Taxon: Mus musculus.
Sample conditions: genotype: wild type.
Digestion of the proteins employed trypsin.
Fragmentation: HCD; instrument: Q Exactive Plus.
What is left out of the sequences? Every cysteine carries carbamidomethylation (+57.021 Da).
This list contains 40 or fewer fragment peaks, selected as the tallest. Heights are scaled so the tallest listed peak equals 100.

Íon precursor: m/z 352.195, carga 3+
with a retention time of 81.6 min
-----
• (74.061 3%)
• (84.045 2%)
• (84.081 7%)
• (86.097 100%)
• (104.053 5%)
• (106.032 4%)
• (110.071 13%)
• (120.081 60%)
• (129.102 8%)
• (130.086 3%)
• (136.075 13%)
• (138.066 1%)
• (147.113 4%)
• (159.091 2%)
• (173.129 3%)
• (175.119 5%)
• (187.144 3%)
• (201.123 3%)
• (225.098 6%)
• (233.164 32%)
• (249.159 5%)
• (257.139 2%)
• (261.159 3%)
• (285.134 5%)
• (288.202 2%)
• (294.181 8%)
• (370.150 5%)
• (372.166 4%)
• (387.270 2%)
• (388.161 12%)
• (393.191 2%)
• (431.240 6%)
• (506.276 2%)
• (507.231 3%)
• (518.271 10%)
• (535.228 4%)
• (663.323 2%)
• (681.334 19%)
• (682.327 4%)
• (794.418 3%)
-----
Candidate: LFIYSHFK (confidence 99%)
Modified residues: none | Chemical formula: C54H75N11O11 | Calculated mass: 1053.5648 Da | Matched intensity: 87% | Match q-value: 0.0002 | Protein's organism: Mus musculus | Stretches of unproven order: L1-F2
Assignments:
y1²⁺: 74.06
Imm-K-NH3: 84.08
Imm-L/I: 86.10
Imm-H: 110.07
Imm-F: 120.08
y1-H2O: 129.10
y1-NH3: 130.09
Imm-Y: 136.08
y1: 147.11
SH internal: 225.10
a2: 233.16
HF-CO internal: 257.14
b2: 261.16
HF internal: 285.13
y2: 294.18
YSH-H2O internal: 370.15
SHF internal: 372.17
YSH internal: 388.16
y3: 431.24
y4: 518.27
YSHF internal: 535.23
y5-H2O: 663.32
y5: 681.33
y6: 794.42